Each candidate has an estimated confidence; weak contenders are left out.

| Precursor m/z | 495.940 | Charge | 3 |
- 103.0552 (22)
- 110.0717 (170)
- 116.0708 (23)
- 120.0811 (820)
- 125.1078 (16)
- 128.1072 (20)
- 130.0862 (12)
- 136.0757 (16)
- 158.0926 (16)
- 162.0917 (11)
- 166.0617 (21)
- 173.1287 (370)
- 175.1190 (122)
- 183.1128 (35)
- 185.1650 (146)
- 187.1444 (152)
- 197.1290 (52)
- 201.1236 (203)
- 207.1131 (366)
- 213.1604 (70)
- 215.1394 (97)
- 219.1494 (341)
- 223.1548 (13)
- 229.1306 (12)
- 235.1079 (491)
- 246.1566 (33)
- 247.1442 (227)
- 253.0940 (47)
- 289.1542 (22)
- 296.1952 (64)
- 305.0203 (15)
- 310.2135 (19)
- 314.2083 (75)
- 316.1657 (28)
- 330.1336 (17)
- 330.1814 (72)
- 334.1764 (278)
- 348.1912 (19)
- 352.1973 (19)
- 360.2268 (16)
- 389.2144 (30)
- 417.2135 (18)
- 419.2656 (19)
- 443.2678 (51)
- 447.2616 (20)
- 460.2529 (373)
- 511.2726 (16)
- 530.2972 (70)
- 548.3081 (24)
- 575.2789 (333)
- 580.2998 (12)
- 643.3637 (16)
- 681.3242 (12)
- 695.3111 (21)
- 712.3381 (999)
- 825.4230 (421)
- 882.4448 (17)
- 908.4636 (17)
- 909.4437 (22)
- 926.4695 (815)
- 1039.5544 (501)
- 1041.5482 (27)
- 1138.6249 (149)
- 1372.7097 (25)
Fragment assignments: 712.3381 y6 | 120.0811 immonium F | 926.4695 y8 | 1039.5544 y9 | 235.1079 internal SF | 825.4230 y7 | 460.2529 y4 | 173.1287 a2 | 207.1131 internal SF-28 | 219.1494 internal FV-28 | 575.2789 y5 | 334.1764 internal SFV | 247.1442 internal FV | 201.1236 b2 | 110.0717 immonium H | 187.1444 internal IT-28 | 1138.6249 y10 | 185.1650 internal VI-28 | 175.1190 y1 | 215.1394 internal IT | 314.2083 internal VIT | 330.1814 b3-18 | 213.1604 internal VI | 296.1952 internal VIT-18 | 197.1290 internal IT-18 | 253.0940 internal HD | 183.1128 b2-18 | 246.1566 y2 | 389.2144 y3 | 316.1657 internal SFV-18 | 909.4437 y8-17 | 695.3111 y6-17 | 447.2616 b4 | 352.1973 internal TIH | 348.1912 b3 | 419.2656 a4 | 908.4636 y8-18 | 511.2726 y9-18^2 | 158.0926 y1-17 | 360.2268 internal FVI | 229.1306 y2-17
Match: ISFVITIHDAE(+14.02)AR - fairly confident
PTMs: methylation on E11
Elemental formula: C67H108N18O20
Theoretical neutral mass: 1484.7987 Da
Bond coverage: 11 of 12
Measured neutral mass: 1484.798 Da

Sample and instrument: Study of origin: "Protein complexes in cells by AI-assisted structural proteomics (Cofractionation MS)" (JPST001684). The sample is from Bacillus subtilis subsp. subtilis str. 168. The proteins had been digested by trypsin. Spectra from Q Exactive.